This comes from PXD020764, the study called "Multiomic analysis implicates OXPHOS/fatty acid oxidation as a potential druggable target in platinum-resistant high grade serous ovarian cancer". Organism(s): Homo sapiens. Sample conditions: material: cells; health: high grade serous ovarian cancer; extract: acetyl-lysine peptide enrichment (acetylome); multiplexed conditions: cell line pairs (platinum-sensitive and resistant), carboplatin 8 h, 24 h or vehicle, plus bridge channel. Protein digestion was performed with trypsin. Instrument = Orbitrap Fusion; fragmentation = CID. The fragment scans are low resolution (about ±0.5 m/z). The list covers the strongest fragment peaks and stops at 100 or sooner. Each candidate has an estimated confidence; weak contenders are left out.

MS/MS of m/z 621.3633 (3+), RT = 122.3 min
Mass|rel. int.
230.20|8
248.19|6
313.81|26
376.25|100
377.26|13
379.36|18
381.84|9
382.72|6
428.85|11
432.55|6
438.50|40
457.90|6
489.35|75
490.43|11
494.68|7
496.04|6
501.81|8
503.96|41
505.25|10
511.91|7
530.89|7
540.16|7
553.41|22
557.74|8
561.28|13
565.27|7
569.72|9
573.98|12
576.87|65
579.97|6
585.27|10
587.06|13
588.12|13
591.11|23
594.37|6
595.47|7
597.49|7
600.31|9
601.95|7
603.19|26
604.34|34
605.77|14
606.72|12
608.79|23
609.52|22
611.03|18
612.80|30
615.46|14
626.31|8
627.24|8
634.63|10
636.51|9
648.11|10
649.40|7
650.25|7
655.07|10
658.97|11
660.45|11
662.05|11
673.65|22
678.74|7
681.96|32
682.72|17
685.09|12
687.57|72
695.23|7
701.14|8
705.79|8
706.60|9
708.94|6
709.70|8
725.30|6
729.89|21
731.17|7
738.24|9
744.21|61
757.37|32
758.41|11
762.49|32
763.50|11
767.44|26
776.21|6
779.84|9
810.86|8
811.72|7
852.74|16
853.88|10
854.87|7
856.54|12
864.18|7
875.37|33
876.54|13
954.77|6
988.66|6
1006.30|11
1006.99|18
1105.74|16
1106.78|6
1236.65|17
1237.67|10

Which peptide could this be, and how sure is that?
(tmt)-NGTLFIMVMHIK(tmt)
How sure: very high, 99%
Lower-ranked matches: none

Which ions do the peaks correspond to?
313.81 is y3(2+); 376.25 is y1; 377.26 is y1 M+1; 379.36 is y4(2+); 438.50 is b6(2+); 489.35 is y2; 490.43 is y2 M+1; 503.96 is b7(2+); 553.41 is b8(2+); 597.49 is b4-H2O; 626.31 is y3; 687.57 is b10(2+); 744.21 is b11(2+); 757.37 is y4; 758.41 is y4 M+1; 762.49 is b5; 763.50 is b5 M+1; 856.54 is y5; 875.37 is b6; 876.54 is b6 M+1; 1105.74 is b8; 1106.78 is b8 M+1; 1236.65 is b9; 1237.67 is b9 M+1

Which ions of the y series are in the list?
y1, y2, y3, y4 and y5.

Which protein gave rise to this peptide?
Phosphatidylinositol 4-phosphate 3-kinase C2 domain-containing subunit alpha (PIK3C2A, O00443), residues 1571 to 1582.

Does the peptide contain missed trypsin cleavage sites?
The peptide contains none.

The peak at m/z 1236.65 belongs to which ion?
Peak at m/z 1236.65, assigned b9: the first 9 residues (NGTLFIMVM), charge 1+.